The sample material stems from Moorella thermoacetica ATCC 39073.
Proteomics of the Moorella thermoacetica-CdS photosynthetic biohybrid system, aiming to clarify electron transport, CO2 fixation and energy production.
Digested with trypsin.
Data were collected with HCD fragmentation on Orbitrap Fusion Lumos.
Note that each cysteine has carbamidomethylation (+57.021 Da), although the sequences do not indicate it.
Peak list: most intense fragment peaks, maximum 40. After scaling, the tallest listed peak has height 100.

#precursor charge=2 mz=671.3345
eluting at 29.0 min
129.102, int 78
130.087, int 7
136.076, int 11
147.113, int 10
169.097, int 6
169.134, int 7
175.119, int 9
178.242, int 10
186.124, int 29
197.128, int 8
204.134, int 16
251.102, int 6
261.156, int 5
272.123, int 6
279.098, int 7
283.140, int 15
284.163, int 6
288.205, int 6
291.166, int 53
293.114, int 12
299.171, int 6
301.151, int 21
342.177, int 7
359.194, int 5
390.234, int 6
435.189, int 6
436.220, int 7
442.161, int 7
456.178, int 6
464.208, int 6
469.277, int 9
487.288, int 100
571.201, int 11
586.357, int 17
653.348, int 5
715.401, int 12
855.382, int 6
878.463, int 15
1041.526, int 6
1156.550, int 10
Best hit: GKDYYEVPVSGK [90%]
Molecular formula: C61H92N14O20 | Explained intensity: 85% | Cleavages seen: 10 of 11 | Precursor neutral mass: 1340.654 Da | Residues the ladder does not order: G1-K2
Identified fragments: y(5) at 487.288, y(1)-H2O at 129.102, y(3) at 291.166, b(2) at 186.124, b(3) at 301.151, y(6) at 586.357, y(2) at 204.134, y(8) at 878.463, b(3)-H2O at 283.140, int YE at 293.114, y(7) at 715.401, int DYYE at 571.201, immonium Y at 136.076, y(1) at 147.113, y(10) at 1156.550, y(5)-H2O at 469.277, int VP at 197.128, int DY at 279.098, int DYY at 442.161, int VP-CO at 169.134, y(1)-NH3 at 130.087, y(4) at 390.234, int YYE at 456.178, y(9) at 1041.526, b(2)-NH3 at 169.097, int DY-CO at 251.102, b(7) at 855.382